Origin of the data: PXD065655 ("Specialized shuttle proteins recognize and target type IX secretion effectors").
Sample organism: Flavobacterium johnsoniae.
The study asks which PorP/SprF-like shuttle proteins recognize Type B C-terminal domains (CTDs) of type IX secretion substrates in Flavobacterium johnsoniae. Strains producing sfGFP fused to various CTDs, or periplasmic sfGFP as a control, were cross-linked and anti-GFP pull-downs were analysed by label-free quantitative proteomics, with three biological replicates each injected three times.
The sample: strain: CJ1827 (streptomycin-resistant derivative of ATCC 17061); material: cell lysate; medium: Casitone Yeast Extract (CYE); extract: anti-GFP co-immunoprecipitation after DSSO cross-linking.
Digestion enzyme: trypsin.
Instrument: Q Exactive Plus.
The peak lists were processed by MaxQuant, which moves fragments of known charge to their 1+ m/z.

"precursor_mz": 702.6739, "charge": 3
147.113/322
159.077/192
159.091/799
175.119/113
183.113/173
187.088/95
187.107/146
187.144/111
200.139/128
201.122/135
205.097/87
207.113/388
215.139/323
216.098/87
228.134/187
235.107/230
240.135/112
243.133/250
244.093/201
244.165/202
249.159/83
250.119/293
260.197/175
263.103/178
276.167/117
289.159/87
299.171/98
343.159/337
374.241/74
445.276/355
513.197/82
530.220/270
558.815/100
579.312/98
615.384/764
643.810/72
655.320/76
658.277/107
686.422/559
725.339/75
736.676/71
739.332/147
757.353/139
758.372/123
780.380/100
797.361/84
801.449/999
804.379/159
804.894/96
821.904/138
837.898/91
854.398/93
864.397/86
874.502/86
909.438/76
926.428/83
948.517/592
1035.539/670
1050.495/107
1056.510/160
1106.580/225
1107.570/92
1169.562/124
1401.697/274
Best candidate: GTNAE[+57.0215]GAVDQASFDAGIANIK 50%; [+57.0215]-GTNAEGAVDQASFDAGIANIK 15%
Too few site-determining ions to place the modification firmly.
Observed mass: 2105.000 Da
Peaks accounted for for the leading candidate:
  147.11 y1
  260.20 y2
  374.24 y3
  445.28 y4
  615.38 y6
  686.42 y7
  801.45 y8
  948.52 y9
  1035.54 y10
  1106.58 y11
  159.08 b2
  530.22 b5
  658.28 b7
  757.35 b8
  780.38 y16-17^2
  513.20 b5-17
  739.33 b8-18
  200.14 internal NI-28
  207.11 internal SF-28
  216.10 internal TN
  228.13 internal NI
  235.11 internal SF
  244.09 internal E[+57.0215]G
  263.10 internal FD
  299.17 internal IAN
  343.16 internal VDQ